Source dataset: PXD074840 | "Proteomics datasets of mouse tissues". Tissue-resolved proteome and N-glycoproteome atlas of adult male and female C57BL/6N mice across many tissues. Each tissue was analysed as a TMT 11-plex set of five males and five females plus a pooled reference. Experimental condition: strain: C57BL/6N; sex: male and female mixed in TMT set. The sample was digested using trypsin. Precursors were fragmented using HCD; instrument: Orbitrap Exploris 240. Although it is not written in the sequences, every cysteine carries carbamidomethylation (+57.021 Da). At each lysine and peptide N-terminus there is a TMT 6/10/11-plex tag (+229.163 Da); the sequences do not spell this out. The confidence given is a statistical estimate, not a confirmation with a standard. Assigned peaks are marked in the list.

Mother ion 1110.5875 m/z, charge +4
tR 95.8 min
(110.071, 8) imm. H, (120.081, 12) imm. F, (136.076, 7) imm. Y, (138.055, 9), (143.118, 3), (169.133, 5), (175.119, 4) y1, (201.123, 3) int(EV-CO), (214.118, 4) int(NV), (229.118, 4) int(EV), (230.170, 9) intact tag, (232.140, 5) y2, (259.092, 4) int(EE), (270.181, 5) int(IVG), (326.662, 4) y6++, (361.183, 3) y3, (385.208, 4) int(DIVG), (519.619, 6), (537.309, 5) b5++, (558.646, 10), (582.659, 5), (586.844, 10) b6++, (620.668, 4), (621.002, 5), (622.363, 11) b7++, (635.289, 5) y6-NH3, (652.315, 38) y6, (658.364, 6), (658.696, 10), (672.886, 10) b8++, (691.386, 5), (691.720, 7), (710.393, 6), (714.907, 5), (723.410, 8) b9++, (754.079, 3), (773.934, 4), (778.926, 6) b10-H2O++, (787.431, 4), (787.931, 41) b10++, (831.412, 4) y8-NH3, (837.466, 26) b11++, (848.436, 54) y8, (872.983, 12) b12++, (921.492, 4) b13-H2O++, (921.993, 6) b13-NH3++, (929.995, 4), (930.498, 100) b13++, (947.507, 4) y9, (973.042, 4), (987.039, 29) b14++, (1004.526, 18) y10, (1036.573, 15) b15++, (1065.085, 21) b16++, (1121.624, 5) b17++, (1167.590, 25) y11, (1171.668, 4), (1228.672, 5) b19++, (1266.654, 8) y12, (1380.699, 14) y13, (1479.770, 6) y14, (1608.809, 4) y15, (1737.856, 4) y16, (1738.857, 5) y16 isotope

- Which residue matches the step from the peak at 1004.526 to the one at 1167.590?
  The peaks are 163.064 apart, matching tyrosine (Y) with residue mass 163.063.

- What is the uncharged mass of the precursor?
  That works out to 4438.321 Da: (m/z − 1.00728) × 4.

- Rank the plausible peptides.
  WKGENVATTEVADIVGLVDFVEEVNVYGVPVPGHEGR
Estimated confidence: secure
Could also be: none found